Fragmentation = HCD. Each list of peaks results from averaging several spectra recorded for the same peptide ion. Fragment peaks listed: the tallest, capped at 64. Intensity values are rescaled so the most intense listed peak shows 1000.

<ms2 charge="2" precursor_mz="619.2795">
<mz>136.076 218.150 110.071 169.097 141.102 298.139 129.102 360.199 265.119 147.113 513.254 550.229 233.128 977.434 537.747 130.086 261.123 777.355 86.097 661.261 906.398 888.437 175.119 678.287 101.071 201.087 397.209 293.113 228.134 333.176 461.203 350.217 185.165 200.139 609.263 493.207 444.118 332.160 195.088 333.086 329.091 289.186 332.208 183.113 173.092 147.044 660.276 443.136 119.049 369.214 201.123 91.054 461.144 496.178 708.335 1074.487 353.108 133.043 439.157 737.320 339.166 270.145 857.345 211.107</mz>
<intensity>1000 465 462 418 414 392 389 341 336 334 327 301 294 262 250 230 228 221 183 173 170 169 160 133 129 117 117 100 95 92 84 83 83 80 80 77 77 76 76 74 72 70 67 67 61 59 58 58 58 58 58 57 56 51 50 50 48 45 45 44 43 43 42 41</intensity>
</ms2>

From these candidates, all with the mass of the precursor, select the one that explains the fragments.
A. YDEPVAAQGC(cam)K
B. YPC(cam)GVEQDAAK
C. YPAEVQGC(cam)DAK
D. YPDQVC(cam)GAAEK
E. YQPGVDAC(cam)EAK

Option: C; peptide: YPAEVQGC(cam)DAK. Series b and y, matched ions: 3 for A, 7 for B, 14 for C, 5 for D and 5 for E.

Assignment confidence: very high, 99%
Annotation: 101.071 = immonium Q; 129.102 = y1-H2O; 130.086 = y1-NH3; 133.043 = immonium C(cam); 136.076 = immonium Y; 141.102 = internal PA-CO; 147.113 = y1; 169.097 = internal PA; 173.092 = internal AE-CO; 200.139 = y2-H2O; 201.087 = internal AE; 201.123 = y2-NH3; 218.150 = y2; 228.134 = internal VQ; 233.128 = a2; 261.123 = b2; 298.139 = internal PAE; 332.160 = b3; 333.086 = internal GC(cam)D; 333.176 = y3; 397.209 = internal PAEV; 461.144 = internal QGC(cam)D; 461.203 = b4; 493.207 = y4; 537.747 = y10++; 550.229 = y5; 660.276 = y6-H2O; 661.261 = y6-NH3; 678.287 = y6; 777.355 = y7; 906.398 = y8; 977.434 = y9; 1074.487 = y10